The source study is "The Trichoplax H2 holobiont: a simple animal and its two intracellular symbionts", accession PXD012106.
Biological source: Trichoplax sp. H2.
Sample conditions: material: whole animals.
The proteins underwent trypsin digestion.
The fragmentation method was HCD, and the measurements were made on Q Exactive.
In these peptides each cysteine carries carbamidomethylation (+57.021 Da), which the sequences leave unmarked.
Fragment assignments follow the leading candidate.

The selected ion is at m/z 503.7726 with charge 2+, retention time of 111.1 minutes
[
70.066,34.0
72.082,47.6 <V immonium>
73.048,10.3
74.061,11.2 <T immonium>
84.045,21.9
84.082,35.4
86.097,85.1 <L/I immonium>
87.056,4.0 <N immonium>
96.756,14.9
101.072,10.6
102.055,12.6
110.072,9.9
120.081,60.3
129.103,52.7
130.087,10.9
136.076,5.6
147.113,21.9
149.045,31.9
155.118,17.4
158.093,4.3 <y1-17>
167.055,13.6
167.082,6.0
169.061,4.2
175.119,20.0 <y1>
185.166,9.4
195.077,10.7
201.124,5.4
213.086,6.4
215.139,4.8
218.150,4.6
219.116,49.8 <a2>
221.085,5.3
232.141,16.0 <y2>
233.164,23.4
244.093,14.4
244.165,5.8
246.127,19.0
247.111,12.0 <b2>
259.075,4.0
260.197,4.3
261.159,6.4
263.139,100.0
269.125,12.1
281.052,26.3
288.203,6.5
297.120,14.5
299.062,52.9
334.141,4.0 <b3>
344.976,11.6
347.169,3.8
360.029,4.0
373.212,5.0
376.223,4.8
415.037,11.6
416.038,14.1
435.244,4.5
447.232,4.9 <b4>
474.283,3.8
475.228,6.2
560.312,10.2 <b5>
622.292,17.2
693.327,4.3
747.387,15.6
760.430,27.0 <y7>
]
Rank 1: M(ox)VSILNTGR - 0.99
Formula: C41H75N13O14S; Calculated monoisotopic mass: 1005.5277 Da; Precursor error: +2.9 ppm; Bonds covered: 6 of 8; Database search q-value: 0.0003; Neutral mass: 1005.531 Da; Residues whose order the peaks leave open: M1-V2, N6-T7